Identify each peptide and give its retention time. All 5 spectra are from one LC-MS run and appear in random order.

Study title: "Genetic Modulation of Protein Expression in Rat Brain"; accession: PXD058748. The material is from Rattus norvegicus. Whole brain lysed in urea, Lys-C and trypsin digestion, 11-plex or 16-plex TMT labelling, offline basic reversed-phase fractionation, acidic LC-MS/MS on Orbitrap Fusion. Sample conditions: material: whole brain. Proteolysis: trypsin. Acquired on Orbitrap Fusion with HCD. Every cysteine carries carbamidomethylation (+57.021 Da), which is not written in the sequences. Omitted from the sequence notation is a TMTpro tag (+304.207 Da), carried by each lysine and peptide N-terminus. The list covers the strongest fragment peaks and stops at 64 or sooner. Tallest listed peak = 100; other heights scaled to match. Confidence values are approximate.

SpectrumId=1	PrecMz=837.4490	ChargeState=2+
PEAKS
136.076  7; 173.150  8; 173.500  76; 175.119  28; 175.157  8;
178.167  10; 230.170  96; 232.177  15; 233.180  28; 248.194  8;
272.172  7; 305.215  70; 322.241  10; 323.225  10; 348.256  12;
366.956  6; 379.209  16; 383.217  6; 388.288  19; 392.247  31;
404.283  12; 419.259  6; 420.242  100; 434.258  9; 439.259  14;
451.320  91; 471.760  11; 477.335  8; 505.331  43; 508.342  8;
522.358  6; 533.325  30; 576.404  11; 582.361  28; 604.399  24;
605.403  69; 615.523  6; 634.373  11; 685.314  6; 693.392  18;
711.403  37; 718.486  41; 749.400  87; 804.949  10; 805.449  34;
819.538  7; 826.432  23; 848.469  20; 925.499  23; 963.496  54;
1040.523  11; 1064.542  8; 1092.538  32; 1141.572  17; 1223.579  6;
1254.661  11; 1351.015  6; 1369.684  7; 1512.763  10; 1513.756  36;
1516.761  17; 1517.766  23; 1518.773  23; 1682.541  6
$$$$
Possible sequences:
* DITDVDEMK | high, 99%
Peak identities: whole tag at 305.22, a1+ at 392.25, b1+ at 420.24, y1+ at 451.32, a2+ at 505.33, b2+ at 533.33, y2+ at 582.36, b3+ at 634.37, y3-H2O+ at 693.39, y3+ at 711.40, b4+ at 749.40, y4+ at 826.43, b5+ at 848.47, y5+ at 925.50, b6+ at 963.50, y6+ at 1040.52, a7+ at 1064.54, b7+ at 1092.54, y7+ at 1141.57, b8+ at 1223.58, y8+ at 1254.66
Eluted at 52.8 min

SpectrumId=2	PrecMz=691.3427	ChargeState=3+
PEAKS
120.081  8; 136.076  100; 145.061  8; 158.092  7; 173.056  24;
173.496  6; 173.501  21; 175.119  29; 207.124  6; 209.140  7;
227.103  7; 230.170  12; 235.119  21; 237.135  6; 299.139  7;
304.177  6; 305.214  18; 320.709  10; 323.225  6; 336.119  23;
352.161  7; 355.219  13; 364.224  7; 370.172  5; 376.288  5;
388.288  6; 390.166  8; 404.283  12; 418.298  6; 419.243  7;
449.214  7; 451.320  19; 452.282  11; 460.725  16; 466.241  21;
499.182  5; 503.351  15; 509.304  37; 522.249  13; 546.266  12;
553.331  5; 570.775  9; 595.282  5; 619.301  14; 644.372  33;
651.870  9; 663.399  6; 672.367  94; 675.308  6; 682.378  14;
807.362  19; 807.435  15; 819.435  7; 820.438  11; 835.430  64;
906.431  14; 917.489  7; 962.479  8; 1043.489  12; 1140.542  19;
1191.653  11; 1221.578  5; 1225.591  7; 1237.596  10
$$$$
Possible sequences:
* FGYYPPHVDPEYAGR | high, 99%
Peak identities: immonium F at 120.08, immonium Y at 136.08, y1-NH3+ at 158.09, y1+ at 175.12, internal PH-CO at 207.12, internal HV-CO at 209.14, internal PE at 227.10, internal PH at 235.12, internal HV at 237.14, whole tag at 305.21, internal HVD at 352.16, internal PEY at 390.17, y4-NH3+ at 449.21, b1+ at 452.28, y4+ at 466.24, b2+ at 509.30, y9++ at 522.25, internal PPHVD at 546.27, y10++ at 570.78, y5+ at 595.28, y11++ at 619.30, a3+ at 644.37, b3+ at 672.37, y6-NH3+ at 675.31, y7+ at 807.36, a4+ at 807.44, b4+ at 835.43, y8+ at 906.43, y9+ at 1043.49, y10+ at 1140.54, y11+ at 1237.60
Eluted at 58.8 min

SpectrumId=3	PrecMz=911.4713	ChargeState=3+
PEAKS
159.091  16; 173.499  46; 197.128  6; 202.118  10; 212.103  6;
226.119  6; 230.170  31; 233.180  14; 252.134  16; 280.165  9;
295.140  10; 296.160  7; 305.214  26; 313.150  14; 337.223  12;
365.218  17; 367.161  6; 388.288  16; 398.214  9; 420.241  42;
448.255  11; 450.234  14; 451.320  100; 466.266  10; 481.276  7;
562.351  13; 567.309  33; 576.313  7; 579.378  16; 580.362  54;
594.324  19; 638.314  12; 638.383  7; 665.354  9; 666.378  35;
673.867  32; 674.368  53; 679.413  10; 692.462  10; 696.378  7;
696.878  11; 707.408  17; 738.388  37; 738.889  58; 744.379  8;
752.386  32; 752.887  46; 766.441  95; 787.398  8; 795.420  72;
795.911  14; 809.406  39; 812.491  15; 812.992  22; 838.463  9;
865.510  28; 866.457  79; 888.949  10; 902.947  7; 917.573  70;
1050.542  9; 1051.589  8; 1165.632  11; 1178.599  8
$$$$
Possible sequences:
* DFVEAPSQM(+15.99)LENWVWEK | high, 99%
Peak identities: immonium W at 159.09, internal PSQ-H2O at 295.14, whole tag at 305.21, internal PSQ at 313.15, b1+ at 420.24, y1+ at 451.32, y2-H2O+ at 562.35, b2+ at 567.31, y2+ at 580.36, a3+ at 638.38, b3+ at 666.38, y3+ at 766.44, b4+ at 795.42, a5+ at 838.46, y4+ at 865.51, b5+ at 866.46, b7+ at 1050.54, y5+ at 1051.59, y6+ at 1165.63, b8+ at 1178.60
Eluted at 90.2 min

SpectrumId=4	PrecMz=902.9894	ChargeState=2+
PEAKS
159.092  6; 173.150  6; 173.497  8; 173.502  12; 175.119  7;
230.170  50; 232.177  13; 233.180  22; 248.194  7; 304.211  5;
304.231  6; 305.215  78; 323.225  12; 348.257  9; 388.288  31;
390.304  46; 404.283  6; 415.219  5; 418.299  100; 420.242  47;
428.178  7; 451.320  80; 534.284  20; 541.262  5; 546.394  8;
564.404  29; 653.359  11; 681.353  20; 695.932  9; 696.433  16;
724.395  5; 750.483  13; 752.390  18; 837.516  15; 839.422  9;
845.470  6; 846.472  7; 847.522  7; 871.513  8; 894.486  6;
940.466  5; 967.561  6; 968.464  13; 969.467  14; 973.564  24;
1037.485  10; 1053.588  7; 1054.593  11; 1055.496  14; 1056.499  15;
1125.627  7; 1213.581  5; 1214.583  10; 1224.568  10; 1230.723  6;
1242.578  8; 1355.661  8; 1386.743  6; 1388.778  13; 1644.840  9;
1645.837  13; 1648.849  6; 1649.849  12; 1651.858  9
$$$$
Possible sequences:
* DNFASESWLK | high, 99%
Peak identities: immonium W at 159.09, whole tag at 305.22, b1+ at 420.24, y1+ at 451.32, b2+ at 534.28, y2-H2O+ at 546.39, y2+ at 564.40, a3+ at 653.36, b3+ at 681.35, a4+ at 724.40, y3+ at 750.48, b4+ at 752.39, y4+ at 837.52, b5+ at 839.42, a6+ at 940.47, b6+ at 968.46, b6+ M+1 at 969.47, b7-H2O+ at 1037.49, y6+ at 1053.59, b7+ at 1055.50, b7+ M+1 at 1056.50
Eluted at 74.7 min

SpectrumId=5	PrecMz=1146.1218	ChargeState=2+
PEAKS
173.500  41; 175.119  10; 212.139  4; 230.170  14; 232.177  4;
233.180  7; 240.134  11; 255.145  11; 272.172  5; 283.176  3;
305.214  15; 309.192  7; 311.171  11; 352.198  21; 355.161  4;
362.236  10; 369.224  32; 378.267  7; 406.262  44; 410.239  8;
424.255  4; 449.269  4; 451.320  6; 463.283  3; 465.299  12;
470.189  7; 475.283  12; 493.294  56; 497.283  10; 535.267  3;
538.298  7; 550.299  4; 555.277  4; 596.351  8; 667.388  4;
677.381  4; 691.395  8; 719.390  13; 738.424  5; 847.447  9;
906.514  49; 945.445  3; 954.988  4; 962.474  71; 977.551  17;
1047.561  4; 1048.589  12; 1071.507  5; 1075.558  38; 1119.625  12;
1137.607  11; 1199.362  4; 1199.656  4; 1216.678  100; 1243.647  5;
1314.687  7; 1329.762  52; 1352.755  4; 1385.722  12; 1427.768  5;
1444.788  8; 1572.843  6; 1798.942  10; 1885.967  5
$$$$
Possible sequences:
* TSPEQDLPAAAPAAAVQPPR | high, 99%
Peak identities: y1+ at 175.12, internal PAA at 240.13, y2-NH3+ at 255.15, y2+ at 272.17, whole tag at 305.21, internal PAAA at 311.17, y3-NH3+ at 352.20, internal PEQ at 355.16, y3+ at 369.22, a1+ at 378.27, b1+ at 406.26, internal PAAAV at 410.24, a2+ at 465.30, internal PEQD at 470.19, b2-H2O+ at 475.28, b2+ at 493.29, y4+ at 497.28, internal PAAAVQ at 538.30, y5+ at 596.35, y6+ at 667.39, a4+ at 691.40, b4+ at 719.39, y7+ at 738.42, b5+ at 847.45, y9+ at 906.51, b6-NH3+ at 945.45, b6+ at 962.47, y10+ at 977.55, a7+ at 1047.56, y11+ at 1048.59, b7+ at 1075.56, y12+ at 1119.63, precursor-NH3++ at 1137.61, y13-NH3+ at 1199.66, y13+ at 1216.68, b9+ at 1243.65, b10+ at 1314.69, y14+ at 1329.76, b11+ at 1385.72, y15-NH3+ at 1427.77, y15+ at 1444.79, y16+ at 1572.84, y18+ at 1798.94, y19+ at 1885.97
Eluted at 53.7 min